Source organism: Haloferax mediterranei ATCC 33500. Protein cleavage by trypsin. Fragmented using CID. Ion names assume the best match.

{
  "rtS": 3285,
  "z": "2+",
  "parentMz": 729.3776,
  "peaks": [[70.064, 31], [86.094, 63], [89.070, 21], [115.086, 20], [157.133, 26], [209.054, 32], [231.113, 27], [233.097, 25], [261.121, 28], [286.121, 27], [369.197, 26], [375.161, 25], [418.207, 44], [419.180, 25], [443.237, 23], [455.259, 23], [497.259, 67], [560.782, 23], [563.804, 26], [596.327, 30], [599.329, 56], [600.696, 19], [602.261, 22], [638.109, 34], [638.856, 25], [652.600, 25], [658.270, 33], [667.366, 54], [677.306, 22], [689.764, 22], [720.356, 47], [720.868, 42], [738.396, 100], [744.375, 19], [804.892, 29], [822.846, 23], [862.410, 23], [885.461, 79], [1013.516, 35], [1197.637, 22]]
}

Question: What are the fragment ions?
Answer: 369.197 y3 +HGR; 497.259 y4 +Q; 596.327 y5 +V; 667.366 y6 +A; 738.396 y7 +A; 885.461 y8 +F; 443.237 y8^2; 1013.516 y9 +Q; 563.804 y10^2 +L; 1197.637 y11 +A; 599.329 y11^2; 862.410 b8; 233.097 a2; 720.356 precursor-18^2; 720.868 precursor-17^2; 418.207 int(QFAA); 86.094 immonium L/I

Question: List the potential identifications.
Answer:
1) EMALQFAAVQHGR [90%]

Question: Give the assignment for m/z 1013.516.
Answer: The ion observed at m/z 1013.516 is y9. It represents the last 9 residues (QFAAVQHGR), charge 1+.